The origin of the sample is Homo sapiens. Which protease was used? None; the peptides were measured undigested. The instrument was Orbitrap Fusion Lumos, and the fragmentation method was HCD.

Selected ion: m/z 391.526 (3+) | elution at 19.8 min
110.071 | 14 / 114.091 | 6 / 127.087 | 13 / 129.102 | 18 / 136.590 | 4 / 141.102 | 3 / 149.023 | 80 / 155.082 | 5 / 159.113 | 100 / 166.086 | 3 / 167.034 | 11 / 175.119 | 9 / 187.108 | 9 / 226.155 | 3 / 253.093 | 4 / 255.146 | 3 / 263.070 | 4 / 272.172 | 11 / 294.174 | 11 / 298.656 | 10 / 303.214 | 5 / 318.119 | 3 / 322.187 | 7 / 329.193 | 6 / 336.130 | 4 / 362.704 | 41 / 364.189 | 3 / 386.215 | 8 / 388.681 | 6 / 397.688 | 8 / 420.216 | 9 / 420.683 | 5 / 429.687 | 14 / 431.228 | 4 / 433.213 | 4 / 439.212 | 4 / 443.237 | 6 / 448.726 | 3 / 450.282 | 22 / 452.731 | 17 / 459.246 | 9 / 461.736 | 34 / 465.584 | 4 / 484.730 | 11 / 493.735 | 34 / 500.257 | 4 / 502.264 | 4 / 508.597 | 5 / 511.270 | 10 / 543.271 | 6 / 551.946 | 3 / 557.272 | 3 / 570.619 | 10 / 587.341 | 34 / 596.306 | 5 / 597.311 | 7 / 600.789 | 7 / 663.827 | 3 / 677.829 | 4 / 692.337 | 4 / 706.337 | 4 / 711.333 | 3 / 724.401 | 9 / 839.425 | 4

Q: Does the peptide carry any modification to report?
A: Yes, it bears oxidation on M3.

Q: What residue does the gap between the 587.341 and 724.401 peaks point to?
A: The observed gap, 137.060, agrees with the residue mass of histidine (H), 137.059.

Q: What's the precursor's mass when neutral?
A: 1171.556 Da, which is the difference m/z − 1.00728 multiplied by 3.

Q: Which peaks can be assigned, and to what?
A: 110.071 -> Imm-H | 129.102 -> y1-18 | 159.113 -> a2 | 187.108 -> b2 | 253.093 -> internal DH | 263.070 -> internal M[Oxidation]D | 294.174 -> y4^2 | 303.214 -> y2 | 362.704 -> y5^2 | 420.216 -> y6^2 | 450.282 -> y3 | 461.736 -> y7-64^2 | 484.730 -> y7-18^2 | 493.735 -> y7^2 | 511.270 -> y8-64^2 | 543.271 -> y8^2 | 587.341 -> y4 | 724.401 -> y5 | 839.425 -> y6

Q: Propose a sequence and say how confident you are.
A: SVM[Oxidation]DHHFRK (0.99)

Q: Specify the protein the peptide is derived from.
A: SERPINE1 mRNA-binding protein 1 (SERBP1, Q8NC51), residues 338 to 346.

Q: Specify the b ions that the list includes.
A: b2.

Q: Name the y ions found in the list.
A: y2, y3, y4, y5, y6, y7 and y8.

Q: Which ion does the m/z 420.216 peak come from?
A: For m/z 420.216, the assignment is y6^2: the last 6 residues (DHHFRK), charge 2+.